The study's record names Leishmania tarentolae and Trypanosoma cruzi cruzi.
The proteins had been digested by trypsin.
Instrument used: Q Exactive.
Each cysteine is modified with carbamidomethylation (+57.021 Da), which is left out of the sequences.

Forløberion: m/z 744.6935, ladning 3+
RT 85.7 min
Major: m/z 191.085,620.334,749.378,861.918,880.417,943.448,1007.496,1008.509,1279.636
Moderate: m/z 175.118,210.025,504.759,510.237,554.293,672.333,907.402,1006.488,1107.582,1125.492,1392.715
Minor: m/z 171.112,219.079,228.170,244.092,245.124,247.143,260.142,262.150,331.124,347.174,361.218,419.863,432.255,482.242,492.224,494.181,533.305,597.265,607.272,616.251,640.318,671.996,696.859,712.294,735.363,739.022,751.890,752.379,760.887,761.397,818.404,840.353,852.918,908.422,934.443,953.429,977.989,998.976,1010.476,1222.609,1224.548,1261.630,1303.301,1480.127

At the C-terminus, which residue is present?
Arginine (R)

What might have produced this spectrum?
SMKYSDQLGDVKMESTAVSR
ID confidence: 99%

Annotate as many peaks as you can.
[(175.118, "y1"), (262.150, "y2"), (361.218, "y3"), (432.255, "y4"), (533.305, "y5"), (620.334, "y6"), (749.378, "y7"), (880.417, "y8"), (1008.509, "y9"), (504.759, "y9++"), (1107.582, "y10"), (554.293, "y10++"), (1222.609, "y11"), (1279.636, "y12"), (640.318, "y12++"), (1392.715, "y13"), (696.859, "y13++"), (760.887, "y14++"), (818.404, "y15++"), (861.918, "y16++"), (943.448, "y17++"), (1007.496, "y18++"), (671.996, "y18+++"), (219.079, "b2"), (347.174, "b3"), (510.237, "b4"), (597.265, "b5"), (712.294, "b6"), (840.353, "b7"), (953.429, "b8"), (1125.492, "b10"), (1224.548, "b11"), (245.124, "y2-NH3"), (751.890, "y14-H2O++"), (752.379, "y14-NH3++"), (852.918, "y16-H2O++"), (934.443, "y17-H2O++"), (998.976, "y18-NH3++"), (492.224, "b4-H2O"), (191.085, "a2"), (482.242, "a4"), (739.022, "precursor-NH3+++"), (171.112, "int(LG)"), (228.170, "int(VK)"), (244.092, "int(DQ)"), (260.142, "int(MK)"), (331.124, "int(SDQ)")]